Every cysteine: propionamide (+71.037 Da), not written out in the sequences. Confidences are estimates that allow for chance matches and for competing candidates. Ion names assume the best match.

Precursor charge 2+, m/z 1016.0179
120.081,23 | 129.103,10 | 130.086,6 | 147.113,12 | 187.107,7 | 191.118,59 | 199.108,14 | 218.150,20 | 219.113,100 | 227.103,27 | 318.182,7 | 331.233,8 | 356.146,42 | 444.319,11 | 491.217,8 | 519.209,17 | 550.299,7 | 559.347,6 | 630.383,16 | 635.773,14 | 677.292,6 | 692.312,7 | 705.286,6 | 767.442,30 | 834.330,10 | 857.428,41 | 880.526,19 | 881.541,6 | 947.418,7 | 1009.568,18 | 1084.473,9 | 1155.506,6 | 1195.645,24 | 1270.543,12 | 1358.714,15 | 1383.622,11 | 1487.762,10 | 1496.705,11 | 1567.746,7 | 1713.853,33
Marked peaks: 147.113 y1+ +K; 218.150 y2+ +A; 331.233 y3+ +L; 444.319 y4+ +L; 559.347 y5+ +D; 630.383 y6+ +A; 767.442 y7+ +H; 880.526 y8+ +L; 1009.568 y9+ +E; 1195.645 y10+ +W; 1358.714 y11+ +Y; 1487.762 y12+ +E; 1713.853 y14+ +PE; 857.428 y14++; 219.113 b2+ +AF; 318.182 b3+ +V; 129.103 y1-H2O+; 130.086 y1-NH3+; 191.118 a2+; 199.108 internal-PE-CO; 227.103 internal-PE; 356.146 internal-PEE; 519.209 internal-PEEY; 705.286 internal-PEEYW; 834.330 internal-PEEYWE; 120.081 imm. F
Proposed peptide: AFVPEEYWELHADLLAK, 99%
Formula: C97H139N21O27
Calculated monoisotopic mass: 2030.0149 Da
Precursor mass error: +3.1 ppm
Share of listed intensity explained: 83%
Backbone bonds with an ion: 14 of 16
Precursor neutral mass: 2030.021 Da
Order not shown by the fragments: A1-F2, P4-E5

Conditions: The protease used was trypsin. MS/MS acquired on Q Exactive.